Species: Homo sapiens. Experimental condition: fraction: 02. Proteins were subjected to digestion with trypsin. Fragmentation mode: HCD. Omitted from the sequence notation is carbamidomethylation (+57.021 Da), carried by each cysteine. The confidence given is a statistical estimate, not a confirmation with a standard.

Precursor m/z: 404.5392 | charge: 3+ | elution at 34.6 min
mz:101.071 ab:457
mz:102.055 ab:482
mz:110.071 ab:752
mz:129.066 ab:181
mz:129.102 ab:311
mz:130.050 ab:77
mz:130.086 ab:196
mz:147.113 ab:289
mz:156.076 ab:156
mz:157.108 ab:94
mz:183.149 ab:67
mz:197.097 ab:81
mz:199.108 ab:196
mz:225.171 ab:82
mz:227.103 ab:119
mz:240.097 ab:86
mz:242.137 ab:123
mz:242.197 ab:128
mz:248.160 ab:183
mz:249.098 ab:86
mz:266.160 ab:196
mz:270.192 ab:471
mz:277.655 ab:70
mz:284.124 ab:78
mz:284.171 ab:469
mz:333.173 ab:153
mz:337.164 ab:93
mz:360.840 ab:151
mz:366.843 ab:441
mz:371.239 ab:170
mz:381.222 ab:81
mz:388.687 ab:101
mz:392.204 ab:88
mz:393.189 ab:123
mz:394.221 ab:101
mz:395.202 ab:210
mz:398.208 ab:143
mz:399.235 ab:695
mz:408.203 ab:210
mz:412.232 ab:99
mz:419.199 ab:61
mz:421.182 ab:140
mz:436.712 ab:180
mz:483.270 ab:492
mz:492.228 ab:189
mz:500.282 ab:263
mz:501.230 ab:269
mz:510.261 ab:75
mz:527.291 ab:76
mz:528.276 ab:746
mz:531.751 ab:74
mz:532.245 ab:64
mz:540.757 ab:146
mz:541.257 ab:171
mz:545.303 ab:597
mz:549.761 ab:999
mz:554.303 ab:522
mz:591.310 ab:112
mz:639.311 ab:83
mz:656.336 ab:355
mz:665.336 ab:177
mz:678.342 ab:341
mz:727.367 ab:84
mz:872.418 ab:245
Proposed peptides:
#1 LPEGHSSQQTK, probability 99%
Mods: none | Chemical formula: C50H82N16O19 | Calculated mass: 1210.5942 Da | Backbone bonds with an ion: 8 of 10 | Order taken from the database: S7-Q9
Annotation:
549.761 y10++
110.071 immonium H
102.055 immonium E
101.071 immonium Q
366.843 y10+++
678.342 y6+
129.102 y1-H2O+
147.113 y1+
501.230 y9++
872.418 y8+
408.203 y7++
130.086 y1-NH3+
492.228 y9-H2O++
248.160 y2+
436.712 y8++
541.257 y10-H2O++ 13C
540.757 y10-H2O++
421.182 PEGH internal
591.310 y5+
284.124 PEG internal
183.149 a2+
Probably mixed in: RLEEQAAQHK (3+, m/z 403.88): b2+ 270.192, y2+ 284.171, b3+ 399.235, y3+ 412.232, y4+ 483.270, b4+ 528.276, y5+ 554.303, b5+ 656.336, b6+ 727.367